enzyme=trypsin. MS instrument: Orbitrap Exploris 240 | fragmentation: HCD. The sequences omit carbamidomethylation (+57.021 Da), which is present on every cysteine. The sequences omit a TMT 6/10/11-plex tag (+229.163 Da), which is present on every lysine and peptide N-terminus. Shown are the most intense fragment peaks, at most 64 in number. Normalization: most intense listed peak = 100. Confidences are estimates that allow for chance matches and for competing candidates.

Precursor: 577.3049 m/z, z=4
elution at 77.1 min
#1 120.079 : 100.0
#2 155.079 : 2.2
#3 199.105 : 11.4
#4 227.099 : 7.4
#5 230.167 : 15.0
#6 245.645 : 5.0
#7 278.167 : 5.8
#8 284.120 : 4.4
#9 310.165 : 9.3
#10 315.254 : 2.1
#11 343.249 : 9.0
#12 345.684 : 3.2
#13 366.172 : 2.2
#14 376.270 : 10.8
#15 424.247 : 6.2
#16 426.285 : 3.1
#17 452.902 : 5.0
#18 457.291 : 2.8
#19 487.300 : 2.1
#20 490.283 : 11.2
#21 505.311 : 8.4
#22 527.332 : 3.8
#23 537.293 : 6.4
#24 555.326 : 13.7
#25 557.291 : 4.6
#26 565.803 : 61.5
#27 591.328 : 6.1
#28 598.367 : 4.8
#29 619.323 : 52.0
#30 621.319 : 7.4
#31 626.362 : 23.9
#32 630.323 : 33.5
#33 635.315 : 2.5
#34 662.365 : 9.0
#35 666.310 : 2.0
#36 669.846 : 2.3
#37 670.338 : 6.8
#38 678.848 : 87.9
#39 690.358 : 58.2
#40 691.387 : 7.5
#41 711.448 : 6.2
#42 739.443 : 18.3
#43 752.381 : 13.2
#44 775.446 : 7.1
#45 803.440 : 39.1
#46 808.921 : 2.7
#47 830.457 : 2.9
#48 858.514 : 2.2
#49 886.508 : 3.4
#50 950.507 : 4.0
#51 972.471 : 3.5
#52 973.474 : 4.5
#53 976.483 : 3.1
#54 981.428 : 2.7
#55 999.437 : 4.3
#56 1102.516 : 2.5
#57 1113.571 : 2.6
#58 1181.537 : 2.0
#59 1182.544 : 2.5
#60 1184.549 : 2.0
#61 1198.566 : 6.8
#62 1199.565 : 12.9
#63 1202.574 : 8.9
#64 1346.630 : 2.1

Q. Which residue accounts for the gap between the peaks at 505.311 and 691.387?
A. The peaks are 186.076 apart, matching tryptophan (W) with residue mass 186.079.

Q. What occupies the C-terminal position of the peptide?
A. That is lysine (K).

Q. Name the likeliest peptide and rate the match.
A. LM(ox)EALFPEGPERWEK
Confidence: very high

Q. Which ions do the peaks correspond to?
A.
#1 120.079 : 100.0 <imm. F>
#2 155.079 : 2.2 <GP internal>
#3 199.105 : 11.4 <PE-CO internal>
#4 227.099 : 7.4 <PE internal>
#5 230.167 : 15.0 <tag ion>
#6 245.645 : 5.0 <?>
#7 278.167 : 5.8 <?>
#8 284.120 : 4.4 <PEG internal>
#9 310.165 : 9.3 <?>
#10 315.254 : 2.1 <a_1>
#11 343.249 : 9.0 <b_1>
#12 345.684 : 3.2 <?>
#13 366.172 : 2.2 <?>
#14 376.270 : 10.8 <y_1>
#15 424.247 : 6.2 <y_4++>
#16 426.285 : 3.1 <b_2-CH4SO>
#17 452.902 : 5.0 <y_9+++>
#18 457.291 : 2.8 <?>
#19 487.300 : 2.1 <y_2-H2O>
#20 490.283 : 11.2 <b_2>
#21 505.311 : 8.4 <y_2>
#22 527.332 : 3.8 <?>
#23 537.293 : 6.4 <y_6++>
#24 555.326 : 13.7 <b_3-CH4SO>
#25 557.291 : 4.6 <y_7-NH3++>
#26 565.803 : 61.5 <y_7++>
#27 591.328 : 6.1 <a_3>
#28 598.367 : 4.8 <?>
#29 619.323 : 52.0 <b_3>
#30 621.319 : 7.4 <y_8-H2O++>
#31 626.362 : 23.9 <b_4-CH4SO>
#32 630.323 : 33.5 <y_8++>
#33 635.315 : 2.5 <?>
#34 662.365 : 9.0 <a_4>
#35 666.310 : 2.0 <PEGPER internal>
#36 669.846 : 2.3 <y_9-H2O++>
#37 670.338 : 6.8 <y_9-NH3++>
#38 678.848 : 87.9 <y_9++>
#39 690.358 : 58.2 <b_4>
#40 691.387 : 7.5 <y_3>
#41 711.448 : 6.2 <?>
#42 739.443 : 18.3 <b_5-CH4SO>
#43 752.381 : 13.2 <y_10++>
#44 775.446 : 7.1 <a_5>
#45 803.440 : 39.1 <b_5>
#46 808.921 : 2.7 <y_11++>
#47 830.457 : 2.9 <y_4-NH3>
#48 858.514 : 2.2 <?>
#49 886.508 : 3.4 <b_6-CH4SO>
#50 950.507 : 4.0 <b_6>
#51 972.471 : 3.5 <?>
#52 973.474 : 4.5 <y_14-H2O++>
#53 976.483 : 3.1 <?>
#54 981.428 : 2.7 <?>
#55 999.437 : 4.3 <?>
#56 1102.516 : 2.5 <?>
#57 1113.571 : 2.6 <y_7-NH3>
#58 1181.537 : 2.0 <?>
#59 1182.544 : 2.5 <?>
#60 1184.549 : 2.0 <?>
#61 1198.566 : 6.8 <?>
#62 1199.565 : 12.9 <?>
#63 1202.574 : 8.9 <?>
#64 1346.630 : 2.1 <?>

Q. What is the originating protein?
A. Rho guanine nucleotide exchange factor 2 (Arhgef2, Q60875), residues 761 to 775.

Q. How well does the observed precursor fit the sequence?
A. By calculation the m/z is 577.3118, which means an error of -12.0 ppm.

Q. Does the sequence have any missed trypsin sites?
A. Missed sites: 1, after R12.